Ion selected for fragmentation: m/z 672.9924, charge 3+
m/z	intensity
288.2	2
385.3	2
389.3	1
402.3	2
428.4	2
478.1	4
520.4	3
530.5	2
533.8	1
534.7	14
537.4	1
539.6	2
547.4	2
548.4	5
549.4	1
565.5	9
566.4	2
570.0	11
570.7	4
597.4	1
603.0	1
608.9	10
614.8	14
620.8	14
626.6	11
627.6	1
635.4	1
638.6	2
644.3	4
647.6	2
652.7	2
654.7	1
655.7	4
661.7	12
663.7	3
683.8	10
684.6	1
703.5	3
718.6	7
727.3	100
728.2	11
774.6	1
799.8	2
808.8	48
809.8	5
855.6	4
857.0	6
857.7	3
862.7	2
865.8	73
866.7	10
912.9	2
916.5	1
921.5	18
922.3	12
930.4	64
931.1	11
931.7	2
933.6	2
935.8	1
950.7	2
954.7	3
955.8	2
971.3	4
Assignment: SAENYSNLAIVHAQENEK
Conf.: almost certain
PTMs: none | Molecular formula: C85H133N25O32 | Precursor error: +0.3 ppm | Bonds covered: 9 of 17 | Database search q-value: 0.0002 | Order not shown by the fragments: S1-A2, I10-V11, H12-K18
Ion assignments: 428.4 y7^2, 534.7 y9^2, 565.5 b5, 566.4 b5+i, 570.0 y10^2, 626.6 y11^2, 683.8 y12^2, 727.3 y13^2, 808.8 y14^2, 855.6 y7, 865.8 y15^2, 930.4 y16^2

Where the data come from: Material from Selaginella moellendorffii was analysed. Experimental condition: run type: fraction series; material: green tissue; extract: native protein extract, size exclusion chromatography; fraction: SEC fraction 04. The digesting enzyme was trypsin. MS used: Orbitrap Fusion Lumos. MS2 resolution: low (0.5 m/z tolerance).